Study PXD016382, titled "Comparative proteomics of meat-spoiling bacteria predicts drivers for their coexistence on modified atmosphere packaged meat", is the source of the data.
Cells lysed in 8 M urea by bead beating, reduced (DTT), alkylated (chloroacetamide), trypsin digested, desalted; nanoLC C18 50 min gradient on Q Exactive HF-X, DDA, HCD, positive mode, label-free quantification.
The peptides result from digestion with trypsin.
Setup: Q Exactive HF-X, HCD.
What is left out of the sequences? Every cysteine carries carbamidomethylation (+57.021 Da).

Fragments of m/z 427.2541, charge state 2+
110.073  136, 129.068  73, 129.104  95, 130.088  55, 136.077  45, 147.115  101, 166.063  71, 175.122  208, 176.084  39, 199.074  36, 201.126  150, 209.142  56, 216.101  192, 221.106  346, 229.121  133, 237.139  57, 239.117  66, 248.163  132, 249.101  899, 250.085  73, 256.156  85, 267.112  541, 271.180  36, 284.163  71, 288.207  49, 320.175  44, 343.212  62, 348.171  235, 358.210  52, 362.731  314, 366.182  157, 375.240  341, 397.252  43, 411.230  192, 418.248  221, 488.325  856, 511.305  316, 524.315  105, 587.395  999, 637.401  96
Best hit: EHVLSLR
Match confidence: 0.50
Other contenders: EHVLSIR 0.50
I/L variants: identical fragment masses.
Explained peaks for the first candidate: 175.122 (y1) | 288.207 (y2) | 375.240 (y3) | 488.325 (y4) | 587.395 (y5) | 362.731 (y6²⁺) | 267.112 (b2) | 366.182 (b3) | 271.180 (y2-NH3) | 358.210 (y3-NH3) | 249.101 (b2-H2O) | 348.171 (b3-H2O) | 239.117 (a2) | 418.248 (prec-H2O²⁺) | 201.126 (internal LS) | 209.142 (internal HV-CO) | 237.139 (internal HV) | 110.073 (H immonium)